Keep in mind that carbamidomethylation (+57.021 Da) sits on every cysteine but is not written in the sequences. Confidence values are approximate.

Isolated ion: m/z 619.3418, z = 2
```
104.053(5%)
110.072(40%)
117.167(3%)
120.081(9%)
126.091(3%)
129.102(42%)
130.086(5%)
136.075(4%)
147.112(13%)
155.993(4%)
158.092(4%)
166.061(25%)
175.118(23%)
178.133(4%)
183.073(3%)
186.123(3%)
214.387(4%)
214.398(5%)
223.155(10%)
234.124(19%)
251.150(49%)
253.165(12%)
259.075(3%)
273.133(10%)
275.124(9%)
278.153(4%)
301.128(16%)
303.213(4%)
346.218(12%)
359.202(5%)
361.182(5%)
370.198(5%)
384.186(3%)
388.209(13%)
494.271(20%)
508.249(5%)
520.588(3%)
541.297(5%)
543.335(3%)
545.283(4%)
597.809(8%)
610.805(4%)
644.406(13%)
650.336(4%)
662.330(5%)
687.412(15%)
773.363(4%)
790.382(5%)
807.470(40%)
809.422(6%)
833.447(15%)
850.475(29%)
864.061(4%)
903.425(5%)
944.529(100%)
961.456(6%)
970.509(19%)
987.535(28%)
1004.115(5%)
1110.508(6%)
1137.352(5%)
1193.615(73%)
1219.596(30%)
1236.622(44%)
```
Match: IHHYVIEK(carb)R
Match confidence: 85%
Elemental formula: C56H88N18O14; Calculated mass: 1236.6727 Da; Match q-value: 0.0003; Protein match: Titin (Ttn, A2ASS6); Protein's organism: Mus musculus
Peak annotations: 251.15 -> b2, 110.07 -> imm. H, 850.48 -> y6, 987.54 -> y7, 175.12 -> y1, 494.27 -> y7²⁺, 970.51 -> y7-NH3, 833.45 -> y6-NH3, 687.41 -> y5, 388.21 -> b3, 346.22 -> y2, 223.16 -> a2, 370.20 -> b3-H2O, 136.08 -> imm. Y, 650.34 -> b5, 158.09 -> y1-NH3

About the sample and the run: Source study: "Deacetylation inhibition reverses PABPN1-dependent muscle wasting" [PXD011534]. Origin (species): Mus musculus. Sample details: genotype: PABPN1 knockdown (shRNA); extract: acetyl-lysine peptide enrichment. The digestion used trypsin. Data were collected on Q Exactive.